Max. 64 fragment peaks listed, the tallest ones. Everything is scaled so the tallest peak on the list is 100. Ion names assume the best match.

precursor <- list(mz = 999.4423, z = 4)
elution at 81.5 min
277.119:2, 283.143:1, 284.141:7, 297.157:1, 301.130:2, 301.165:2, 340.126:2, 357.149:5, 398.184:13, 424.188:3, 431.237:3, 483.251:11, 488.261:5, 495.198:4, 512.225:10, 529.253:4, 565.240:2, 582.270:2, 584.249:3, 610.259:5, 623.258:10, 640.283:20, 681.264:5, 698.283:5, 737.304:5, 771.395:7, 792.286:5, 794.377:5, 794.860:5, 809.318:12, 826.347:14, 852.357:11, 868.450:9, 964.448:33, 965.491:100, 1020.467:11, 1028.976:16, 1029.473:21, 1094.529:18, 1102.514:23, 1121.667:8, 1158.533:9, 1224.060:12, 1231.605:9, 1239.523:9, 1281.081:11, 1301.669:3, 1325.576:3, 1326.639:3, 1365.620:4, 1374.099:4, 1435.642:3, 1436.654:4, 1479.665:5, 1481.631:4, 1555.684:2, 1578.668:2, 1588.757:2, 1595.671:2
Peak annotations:
mz,ion
277.119,internal FE
284.141,internal PW
301.130,internal WN
398.184,internal PWN
431.237,y4
483.251,y9^2
488.261,y5
512.225,internal PWNN
584.249,b5
640.283,internal PWNNQ
681.264,b6-17
698.283,b6
771.395,y7
794.377,y14^2
809.318,b7-17
826.347,b7
868.450,y8
964.448,y17^2
965.491,y9
1020.467,y18-17^2
1028.976,y18^2
1029.473,y18^2 M+1
1094.529,y10
1102.514,y19^2
1231.605,y11
Sequence: DAPWNNQPDPNWNNQFEGPWNNQHEPPPWGGAQR
Assignment confidence: highly likely
Modified residues: none
Calculated monoisotopic mass: 3993.7381 Da
Precursor error: +0.5 ppm
Share of listed intensity explained: 70%
Bonds covered: 14 of 33
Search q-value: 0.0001
Protein match: Calcium homeostasis endoplasmic reticulum protein (Cherp, Q8CGZ0)
Protein positions: 486-519
Species: Mus musculus
Precursor neutral mass: 3993.740 Da

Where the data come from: Material from Mus musculus was analysed. Sample details: material: nuclear extract; extract: GFP-trap immunoprecipitate. Enzyme: trypsin. The measurements used Q Exactive HF-X as the mass spectrometer and HCD for fragmentation.